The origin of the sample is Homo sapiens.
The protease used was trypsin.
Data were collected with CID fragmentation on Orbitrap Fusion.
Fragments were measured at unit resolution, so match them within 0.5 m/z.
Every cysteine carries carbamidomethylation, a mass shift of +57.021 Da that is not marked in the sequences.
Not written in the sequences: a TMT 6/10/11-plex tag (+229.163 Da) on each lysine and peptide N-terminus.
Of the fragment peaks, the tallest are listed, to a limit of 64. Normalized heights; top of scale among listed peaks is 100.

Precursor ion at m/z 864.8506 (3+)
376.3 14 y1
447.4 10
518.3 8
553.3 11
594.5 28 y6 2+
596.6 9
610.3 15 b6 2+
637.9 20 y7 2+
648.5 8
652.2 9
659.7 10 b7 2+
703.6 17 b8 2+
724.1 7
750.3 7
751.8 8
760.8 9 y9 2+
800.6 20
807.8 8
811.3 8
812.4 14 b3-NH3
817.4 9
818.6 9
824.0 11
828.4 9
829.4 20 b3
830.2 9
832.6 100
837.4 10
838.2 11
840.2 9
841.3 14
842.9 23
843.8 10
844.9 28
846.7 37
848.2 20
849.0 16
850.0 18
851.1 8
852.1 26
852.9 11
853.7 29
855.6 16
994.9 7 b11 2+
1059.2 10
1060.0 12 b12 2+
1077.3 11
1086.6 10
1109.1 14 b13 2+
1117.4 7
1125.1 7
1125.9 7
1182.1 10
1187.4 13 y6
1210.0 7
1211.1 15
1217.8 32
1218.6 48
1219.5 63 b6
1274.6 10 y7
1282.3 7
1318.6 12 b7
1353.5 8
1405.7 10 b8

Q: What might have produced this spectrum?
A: IKEENFVSPKEEVK, probability 0.99

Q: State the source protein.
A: Insulin-like growth factor 2 mRNA-binding protein 3 (IGF2BP3, O00425), residues 474 to 487.